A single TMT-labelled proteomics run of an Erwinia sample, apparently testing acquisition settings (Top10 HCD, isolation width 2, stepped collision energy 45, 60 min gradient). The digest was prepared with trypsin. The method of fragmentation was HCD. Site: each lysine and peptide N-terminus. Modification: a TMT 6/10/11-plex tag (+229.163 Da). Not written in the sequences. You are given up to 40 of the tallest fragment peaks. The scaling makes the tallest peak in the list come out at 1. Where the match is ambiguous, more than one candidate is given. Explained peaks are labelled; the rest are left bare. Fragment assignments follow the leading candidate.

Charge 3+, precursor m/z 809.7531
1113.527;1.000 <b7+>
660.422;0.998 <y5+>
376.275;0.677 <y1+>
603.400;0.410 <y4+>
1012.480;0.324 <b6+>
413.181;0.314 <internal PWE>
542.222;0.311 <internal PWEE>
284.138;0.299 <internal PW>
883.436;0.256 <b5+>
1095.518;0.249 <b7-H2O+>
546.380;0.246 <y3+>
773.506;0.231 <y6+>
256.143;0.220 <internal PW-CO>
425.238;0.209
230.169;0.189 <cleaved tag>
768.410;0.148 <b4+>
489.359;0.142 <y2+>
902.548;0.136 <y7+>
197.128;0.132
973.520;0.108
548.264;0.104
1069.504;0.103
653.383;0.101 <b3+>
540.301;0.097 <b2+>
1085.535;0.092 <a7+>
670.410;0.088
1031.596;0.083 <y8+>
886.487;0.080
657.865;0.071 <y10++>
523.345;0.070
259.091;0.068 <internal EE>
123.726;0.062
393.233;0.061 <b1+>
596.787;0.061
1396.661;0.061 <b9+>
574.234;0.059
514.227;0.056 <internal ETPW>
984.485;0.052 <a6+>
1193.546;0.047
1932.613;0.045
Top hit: YFIDDETPWEELGGGIK [probable, 90%]
Chemical formula: C107[13C]8H169N21[15N]2O34; Theoretical neutral mass: 2426.2411 Da; Mass error: -1.5 ppm; Backbone bonds with an ion: 15 of 16; Neutral mass: 2426.237 Da